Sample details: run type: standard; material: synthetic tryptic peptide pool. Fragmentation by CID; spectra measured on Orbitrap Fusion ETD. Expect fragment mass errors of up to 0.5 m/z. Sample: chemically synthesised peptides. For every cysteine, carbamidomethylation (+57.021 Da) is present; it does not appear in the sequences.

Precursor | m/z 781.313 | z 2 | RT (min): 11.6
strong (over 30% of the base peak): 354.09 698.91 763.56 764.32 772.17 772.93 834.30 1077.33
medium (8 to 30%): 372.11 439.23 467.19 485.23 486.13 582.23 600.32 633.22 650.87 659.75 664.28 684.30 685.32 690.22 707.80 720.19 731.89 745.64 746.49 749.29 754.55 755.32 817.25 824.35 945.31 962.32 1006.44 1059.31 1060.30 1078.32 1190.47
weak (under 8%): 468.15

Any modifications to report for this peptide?
Yes, this peptide has oxidation on M9.

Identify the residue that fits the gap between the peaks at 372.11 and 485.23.
The residue matching the gap of 113.12 is leucine or isoleucine (L/I), residue mass 113.08.

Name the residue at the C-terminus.
Glutamate, E.

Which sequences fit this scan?
ENQIDQNSM[Oxidation]HNSE, 0.99

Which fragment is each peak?
y4 = 486.13, y5 = 633.22, y6 = 720.19, y7 = 834.30, y8 = 962.32, y9 = 1077.33, y10 = 1190.47, y11++ = 659.75, b3 = 372.11, b4 = 485.23, b5 = 600.32, b11++ = 664.28, y7-NH3 = 817.25, y8-NH3 = 945.31, y9-NH3 = 1060.30, y11-H2O++ = 650.87, b3-H2O = 354.09, b4-H2O = 467.19, b5-H2O = 582.23, b7-H2O = 824.35, b12++ or y12-H2O++ = 707.80, y9-H2O or b9-NH3 = 1059.31, p-H2O++ = 772.17, y9 isotope = 1078.32

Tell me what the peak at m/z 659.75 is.
mz=659.75; ion=y11++; description=the last 11 residues (QIDQNSMHNSE), charge 2+

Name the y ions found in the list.
y4, y5, y6, y7, y8, y9, y10 and y11.